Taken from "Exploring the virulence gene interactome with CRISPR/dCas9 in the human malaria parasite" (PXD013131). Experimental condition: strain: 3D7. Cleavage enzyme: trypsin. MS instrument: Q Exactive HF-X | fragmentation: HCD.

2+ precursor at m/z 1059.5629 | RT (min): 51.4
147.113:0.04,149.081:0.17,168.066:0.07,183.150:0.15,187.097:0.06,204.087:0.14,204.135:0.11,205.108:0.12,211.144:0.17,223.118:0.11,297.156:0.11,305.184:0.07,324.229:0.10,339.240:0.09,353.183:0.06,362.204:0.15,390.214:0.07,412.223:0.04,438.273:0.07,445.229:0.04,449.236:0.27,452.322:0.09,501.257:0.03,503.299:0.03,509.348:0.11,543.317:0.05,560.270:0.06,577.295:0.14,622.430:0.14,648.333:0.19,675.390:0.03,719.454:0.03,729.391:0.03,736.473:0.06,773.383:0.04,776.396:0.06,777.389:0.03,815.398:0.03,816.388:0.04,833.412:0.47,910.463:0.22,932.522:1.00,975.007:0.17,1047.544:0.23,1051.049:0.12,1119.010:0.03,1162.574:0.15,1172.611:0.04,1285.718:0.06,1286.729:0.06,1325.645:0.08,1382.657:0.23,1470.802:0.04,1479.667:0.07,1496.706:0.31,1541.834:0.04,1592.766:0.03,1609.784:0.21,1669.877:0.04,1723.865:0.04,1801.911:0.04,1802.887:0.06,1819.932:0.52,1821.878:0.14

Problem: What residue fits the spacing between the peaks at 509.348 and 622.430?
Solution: With a residue mass of 113.084, leucine or isoleucine (L/I) matches the gap of 113.082.

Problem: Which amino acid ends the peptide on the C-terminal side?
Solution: That is lysine (K).

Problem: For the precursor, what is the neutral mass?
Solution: It comes to 2117.111 Da, via (m/z − 1.00728) × 2.

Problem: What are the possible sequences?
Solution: GIKPILNGYDTIGQAQSGTGK
Confidence: very high

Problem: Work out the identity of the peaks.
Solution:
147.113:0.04 y1+,149.081:0.17 unknown,168.066:0.07 unknown,183.150:0.15 internal PI-CO,187.097:0.06 unknown,204.087:0.14 unknown,204.135:0.11 y2+,205.108:0.12 unknown,211.144:0.17 internal PI,223.118:0.11 unknown,297.156:0.11 unknown,305.184:0.07 y3+,324.229:0.10 internal PIL,339.240:0.09 internal IKP,353.183:0.06 unknown,362.204:0.15 y4+,390.214:0.07 unknown,412.223:0.04 unknown,438.273:0.07 internal PILN,445.229:0.04 unknown,449.236:0.27 y5+,452.322:0.09 internal IKPI,501.257:0.03 unknown,503.299:0.03 unknown,509.348:0.11 b5+,543.317:0.05 unknown,560.270:0.06 y6-NH3+,577.295:0.14 y6+,622.430:0.14 b6+,648.333:0.19 y7+,675.390:0.03 unknown,719.454:0.03 unknown,729.391:0.03 unknown,736.473:0.06 b7+,773.383:0.04 unknown,776.396:0.06 y8+,777.389:0.03 unknown,815.398:0.03 y9-H2O+,816.388:0.04 y9-NH3+,833.412:0.47 y9+,910.463:0.22 y18++,932.522:1.00 unknown,975.007:0.17 unknown,1047.544:0.23 y11+,1051.049:0.12 precursor-NH3++,1119.010:0.03 unknown,1162.574:0.15 y12+,1172.611:0.04 unknown,1285.718:0.06 b12+,1286.729:0.06 b12+ isotope,1325.645:0.08 y13+,1382.657:0.23 y14+,1470.802:0.04 b14+,1479.667:0.07 y15-NH3+,1496.706:0.31 y15+,1541.834:0.04 b15+,1592.766:0.03 y16-NH3+,1609.784:0.21 y16+,1669.877:0.04 unknown,1723.865:0.04 unknown,1801.911:0.04 y18-H2O+,1802.887:0.06 y18-NH3+,1819.932:0.52 y18+,1821.878:0.14 unknown

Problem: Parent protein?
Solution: RNA helicase (PF3D7_1468700, Q8IKF0), residues 53 to 73.

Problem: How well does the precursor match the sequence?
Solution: Compared with the calculated m/z (1059.5631), the error amounts to -0.2 ppm.

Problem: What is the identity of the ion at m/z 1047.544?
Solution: m/z 1047.544 is labelled y11+, which refers to the last 11 residues (TIGQAQSGTGK), charge 1+.

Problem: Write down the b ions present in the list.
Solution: b5, b6, b7, b12, b14 and b15.